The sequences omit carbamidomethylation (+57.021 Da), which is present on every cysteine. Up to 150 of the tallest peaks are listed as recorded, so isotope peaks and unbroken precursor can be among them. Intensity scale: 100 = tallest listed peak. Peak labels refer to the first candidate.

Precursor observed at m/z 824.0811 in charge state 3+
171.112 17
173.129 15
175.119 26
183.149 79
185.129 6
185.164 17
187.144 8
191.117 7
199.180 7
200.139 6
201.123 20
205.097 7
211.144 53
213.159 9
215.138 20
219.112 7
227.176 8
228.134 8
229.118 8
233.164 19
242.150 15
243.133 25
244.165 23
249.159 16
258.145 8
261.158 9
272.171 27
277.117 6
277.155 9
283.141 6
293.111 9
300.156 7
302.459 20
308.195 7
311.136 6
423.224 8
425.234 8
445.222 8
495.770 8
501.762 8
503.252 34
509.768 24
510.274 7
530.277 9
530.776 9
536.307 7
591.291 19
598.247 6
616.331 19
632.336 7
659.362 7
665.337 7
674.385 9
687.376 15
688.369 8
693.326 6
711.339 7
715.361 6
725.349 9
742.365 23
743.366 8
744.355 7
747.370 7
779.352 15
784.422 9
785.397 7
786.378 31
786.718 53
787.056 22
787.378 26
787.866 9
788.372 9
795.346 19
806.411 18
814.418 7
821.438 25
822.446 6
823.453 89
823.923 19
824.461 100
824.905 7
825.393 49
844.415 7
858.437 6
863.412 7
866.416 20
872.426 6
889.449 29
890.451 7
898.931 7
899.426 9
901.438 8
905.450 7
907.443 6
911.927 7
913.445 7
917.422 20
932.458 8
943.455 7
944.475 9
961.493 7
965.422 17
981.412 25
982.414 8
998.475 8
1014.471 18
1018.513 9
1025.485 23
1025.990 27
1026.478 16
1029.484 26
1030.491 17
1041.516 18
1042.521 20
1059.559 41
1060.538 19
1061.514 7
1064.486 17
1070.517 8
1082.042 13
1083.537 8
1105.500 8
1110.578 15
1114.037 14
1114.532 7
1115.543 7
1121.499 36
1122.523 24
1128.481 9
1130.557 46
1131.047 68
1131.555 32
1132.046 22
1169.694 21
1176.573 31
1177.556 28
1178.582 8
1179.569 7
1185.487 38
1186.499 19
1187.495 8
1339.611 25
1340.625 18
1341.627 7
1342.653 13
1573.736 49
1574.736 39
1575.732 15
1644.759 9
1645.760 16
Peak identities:
- a2+, 183.149
- b2+, 211.144
- y12+, 1573.736
- y18++, 1130.557
- y12+ 13C, 1574.736
- int(PLYE), 503.252
- y9+, 1176.573
- y16++ 13C, 1025.990
- y8+, 1029.484
- y10+, 1339.611
- y16++, 1025.485
- y7+, 866.416
- int(PLYEI), 616.331
- y10+ 13C, 1340.625
- y8+ 13C, 1030.491
- y13+ 13C, 1645.760
- y12+ 13C2, 1575.732
- y17++, 1082.042
- y13+, 1644.759
- y2-H2O+, 258.145
- y3+, 423.224
- y5+, 665.337
- b3+, 308.195
- y10+ 13C2, 1341.627
- y4+, 536.307
Matches:
1) LPPLYEIAPHYFYNSELFEK: confident, 99%
PTMs: none
Theoretical neutral mass: 2469.2256 Da
Bond coverage: 12 of 19
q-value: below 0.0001
Protein: Uncharacterized protein (100118565, A0A7M6UW47)
Organism: Nasonia vitripennis
Observed mass: 2469.221 Da

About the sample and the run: The sample was sourced from Nasonia vitripennis. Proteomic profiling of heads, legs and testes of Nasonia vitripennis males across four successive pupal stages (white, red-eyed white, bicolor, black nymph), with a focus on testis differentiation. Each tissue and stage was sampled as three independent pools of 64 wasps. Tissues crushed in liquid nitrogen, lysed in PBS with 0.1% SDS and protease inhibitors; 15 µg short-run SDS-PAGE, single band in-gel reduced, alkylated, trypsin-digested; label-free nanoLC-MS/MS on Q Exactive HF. Protease: trypsin. Tandem mass spectra were obtained on Q Exactive HF.